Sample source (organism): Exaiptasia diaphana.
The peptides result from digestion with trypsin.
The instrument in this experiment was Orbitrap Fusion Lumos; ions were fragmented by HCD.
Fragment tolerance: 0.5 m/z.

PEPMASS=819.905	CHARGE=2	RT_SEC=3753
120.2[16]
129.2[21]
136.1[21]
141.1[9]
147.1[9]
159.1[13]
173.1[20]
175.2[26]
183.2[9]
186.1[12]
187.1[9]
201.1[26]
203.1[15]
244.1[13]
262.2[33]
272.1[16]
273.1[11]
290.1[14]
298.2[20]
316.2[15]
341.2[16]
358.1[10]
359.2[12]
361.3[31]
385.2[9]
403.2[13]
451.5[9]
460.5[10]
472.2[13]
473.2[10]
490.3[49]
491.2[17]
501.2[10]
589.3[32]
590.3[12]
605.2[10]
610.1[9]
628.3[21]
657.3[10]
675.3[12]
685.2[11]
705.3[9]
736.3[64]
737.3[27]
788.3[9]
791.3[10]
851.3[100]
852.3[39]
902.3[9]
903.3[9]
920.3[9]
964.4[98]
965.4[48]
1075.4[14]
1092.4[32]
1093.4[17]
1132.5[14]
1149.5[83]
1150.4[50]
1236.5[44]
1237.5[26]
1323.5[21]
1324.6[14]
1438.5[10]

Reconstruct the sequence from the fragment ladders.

Precursor record: m/z 819.905 | charge 2+ | neutral mass 1637.795 Da.

y series (read from the C-terminus; start 19.018, water plus a proton):
y1 175.2: +156.2 = R
y2 262.2: +87.0 = S
y3 361.3: +99.1 = V
y5 589.3: +228.0 = possibly D + L/I, or E + V, or M + P, or N + N
y6 736.3: +147.0 = F
y7 851.3: +115.0 = D
y8 964.4: +113.1 = L/I
y9 1092.4: +128.0 = K/Q
y11 1236.5: +144.1 = possibly G + S
y12 1323.5: +87.0 = S
y13 1438.5: +115.0 = D
Remainder from the last y ion to MH+: 200.3 = possibly A + E, or L/I + S, or T + V

From a start of one proton (1.007), the b ions read from the N-terminal end:
b2 201.1: +200.1 = possibly A + E, or L/I + S, or T + V
b3 316.2: +115.1 = D
b4 403.2: +87.0 = S
b 675.3: +272.1 = a gap, not read here
b 788.3: +113.0 = L/I

That gives <gap 200.1>DS<gap 144.1>(K/Q)LDF<gap 228.0>VSR; these steps do not settle the rest. L stands for leucine or isoleucine, which have the same mass.

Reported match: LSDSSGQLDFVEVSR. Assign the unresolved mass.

200.1 Da is LS, whose residues add up to 200.116.
144.1 Da is SG, whose residues add up to 144.053.
228.0 Da is VE, whose residues add up to 228.111.
Peptide mass: 1637.790 Da (calculated).

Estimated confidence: confident
Annotation: Imm-F at 120.2, a2 at 173.1, y1 at 175.2, b2-H2O at 183.2, b2 at 201.1, y2-H2O at 244.1, y2 at 262.2, b3-H2O at 298.2, b3 at 316.2, y3 at 361.3, b4-H2O at 385.2, b4 at 403.2, b5-H2O or y4-H2O at 472.2, y4 or b5 at 490.3, y5 at 589.3, y5 isotope at 590.3, b7-H2O at 657.3, b7 at 675.3, y6 at 736.3, y6 isotope at 737.3, b8 at 788.3, y7 at 851.3, y7 isotope at 852.3, y8 at 964.4, y8 isotope at 965.4, y9-NH3 at 1075.4, y9 at 1092.4, y9 isotope at 1093.4, b11-NH3 or y10-NH3 at 1132.5, y10 or b11 at 1149.5, y11 at 1236.5, y11 isotope at 1237.5, y12 at 1323.5, y12 isotope at 1324.6, y13 at 1438.5